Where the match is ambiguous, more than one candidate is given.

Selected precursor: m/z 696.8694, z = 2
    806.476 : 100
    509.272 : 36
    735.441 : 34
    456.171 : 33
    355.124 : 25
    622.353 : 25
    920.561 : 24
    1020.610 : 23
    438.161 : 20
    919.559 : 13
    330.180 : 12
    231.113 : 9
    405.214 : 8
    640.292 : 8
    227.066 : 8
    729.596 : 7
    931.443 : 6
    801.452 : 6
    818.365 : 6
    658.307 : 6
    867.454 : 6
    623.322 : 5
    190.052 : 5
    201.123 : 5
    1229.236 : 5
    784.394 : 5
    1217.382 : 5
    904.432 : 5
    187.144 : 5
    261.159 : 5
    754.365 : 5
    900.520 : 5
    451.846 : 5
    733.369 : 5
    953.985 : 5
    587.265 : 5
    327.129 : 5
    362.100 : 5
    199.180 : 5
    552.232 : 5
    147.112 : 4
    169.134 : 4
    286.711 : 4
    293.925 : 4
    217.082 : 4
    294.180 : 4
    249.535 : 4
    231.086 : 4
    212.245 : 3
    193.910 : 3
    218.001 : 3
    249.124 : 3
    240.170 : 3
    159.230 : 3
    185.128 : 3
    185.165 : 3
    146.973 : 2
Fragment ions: y1 +K (147.112); y2 +F (294.180); y4 +SQ (509.272); y5 +L (622.353); y6 +L (735.441); y7 +A (806.476); y8 +L (919.559); y9 +T (1020.610); b5 (587.265); b6 +A (658.307); y3-NH3 (405.214); b2-H2O (227.066); b3-H2O (355.124); b4-H2O (456.171); b6-H2O (640.292); b7-NH3 (754.365); b8-NH3 (867.454); a2 (217.082); int(LA) (185.128); int(LS) (201.123)
Match: EDQTLALLSQFK (confidence 99%)
Calculated monoisotopic mass: 1391.7296 Da; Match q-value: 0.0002; Protein: Spliceosome-associated protein CWC27 homolog (Cwc27, Q3TKY6); Location: 379-390; Order not fixed by the main ion series: E1-Q3, S9-Q10

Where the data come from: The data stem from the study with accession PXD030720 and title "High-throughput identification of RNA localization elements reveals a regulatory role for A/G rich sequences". Sample organism: Mus musculus. Sample conditions: material: RNA pull-down eluate from differentiated neuronal cell lysate; extract: desthiobiotinylated RNA affinity purification. Protease for the digest: trypsin. Spectra from Q Exactive HF. Where isotope peaks gave a fragment's charge, it was converted to its singly charged m/z.